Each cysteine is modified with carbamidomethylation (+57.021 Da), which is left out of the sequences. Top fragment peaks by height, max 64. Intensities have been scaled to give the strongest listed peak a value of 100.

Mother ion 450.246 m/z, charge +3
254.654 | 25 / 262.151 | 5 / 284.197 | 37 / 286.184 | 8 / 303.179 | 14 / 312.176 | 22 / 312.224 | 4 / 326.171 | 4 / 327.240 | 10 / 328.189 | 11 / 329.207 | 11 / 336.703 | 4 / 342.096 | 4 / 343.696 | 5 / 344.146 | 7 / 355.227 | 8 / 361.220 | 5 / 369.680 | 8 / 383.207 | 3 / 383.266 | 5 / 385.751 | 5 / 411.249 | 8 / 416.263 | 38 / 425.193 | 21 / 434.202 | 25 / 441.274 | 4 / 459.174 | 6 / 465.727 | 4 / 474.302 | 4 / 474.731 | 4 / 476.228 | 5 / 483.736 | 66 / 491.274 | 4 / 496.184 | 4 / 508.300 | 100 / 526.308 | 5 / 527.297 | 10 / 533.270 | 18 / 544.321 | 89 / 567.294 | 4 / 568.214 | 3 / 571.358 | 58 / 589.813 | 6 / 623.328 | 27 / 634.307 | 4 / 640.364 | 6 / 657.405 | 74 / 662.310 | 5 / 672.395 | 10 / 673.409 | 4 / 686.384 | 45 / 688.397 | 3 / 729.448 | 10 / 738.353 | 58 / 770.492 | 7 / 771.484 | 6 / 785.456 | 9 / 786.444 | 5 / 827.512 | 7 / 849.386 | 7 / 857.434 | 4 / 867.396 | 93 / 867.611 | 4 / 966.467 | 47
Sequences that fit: {"GLLVVEDDPVHR": "confident, 99%"}
Mods: none | Backbone bonds with an ion: 9 of 11 | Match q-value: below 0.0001 | From protein: histidine kinase (MXAN_0712, Q1DEE3) | Organism: Myxococcus xanthus | Stretches of unproven order: G1-L2, H11-R12
Identified fragments: 508.30 y4 | 867.40 y7 | 483.74 y8 2+ | 738.35 y6 | 966.47 y8 | 284.20 b3 | 623.33 y5 | 434.20 y7 2+ | 254.65 y4 2+ | 312.18 y2 | 425.19 y7-H2O 2+ | 533.27 y9 2+ | 328.19 VVE internal | 411.25 y3 | 369.68 y6 2+ | 849.39 y7-H2O | 344.15 VED internal | 589.81 y10 2+ | 459.17 VEDD internal | 383.27 b4 | 474.73 y8-H2O 2+ | 441.27 LVVE internal | 491.27 y4-NH3
Another precursor seems to contribute: AGLLQLQR (2+, m/z 449.78): 303.18 y2 | 416.26 y3 | 544.32 y4 | 657.41 y5 | 770.49 y6 | 827.51 y7

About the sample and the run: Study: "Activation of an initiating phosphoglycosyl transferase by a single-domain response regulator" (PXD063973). The analysed material came from Myxococcus xanthus DK 1622. Sample conditions: strain: DK1622 background; material: cells. Enzyme used for proteolysis: trypsin. Data were collected with HCD fragmentation on Orbitrap Exploris 480.